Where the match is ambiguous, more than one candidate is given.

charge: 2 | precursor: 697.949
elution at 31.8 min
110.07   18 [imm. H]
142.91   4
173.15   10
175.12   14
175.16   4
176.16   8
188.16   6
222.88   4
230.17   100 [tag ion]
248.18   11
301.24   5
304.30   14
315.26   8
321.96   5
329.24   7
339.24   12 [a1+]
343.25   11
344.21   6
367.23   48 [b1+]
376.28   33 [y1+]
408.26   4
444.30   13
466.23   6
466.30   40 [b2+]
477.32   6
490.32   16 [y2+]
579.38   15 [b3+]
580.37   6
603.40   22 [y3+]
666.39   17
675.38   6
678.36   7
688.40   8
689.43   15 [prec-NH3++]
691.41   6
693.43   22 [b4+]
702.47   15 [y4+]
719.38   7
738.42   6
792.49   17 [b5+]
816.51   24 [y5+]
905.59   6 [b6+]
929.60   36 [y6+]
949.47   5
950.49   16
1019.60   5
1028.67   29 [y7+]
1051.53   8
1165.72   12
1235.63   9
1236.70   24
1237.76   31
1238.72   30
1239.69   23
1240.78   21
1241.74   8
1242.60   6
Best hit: (tmt)-HVLNVLNK(tmt) (secure)
Share of listed intensity explained: 53% | Cleavages seen: 7 of 7 | Protein: Glutathione synthetase (Gss, P46413) | Position in protein: 165-172 | Observed mass: 1393.883 Da | Order not fixed by the main ion series: none

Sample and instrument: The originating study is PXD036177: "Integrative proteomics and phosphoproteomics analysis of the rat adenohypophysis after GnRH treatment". The material is from Rattus norvegicus. Digest: trypsin. How were the spectra acquired? On Q Exactive HF, using HCD.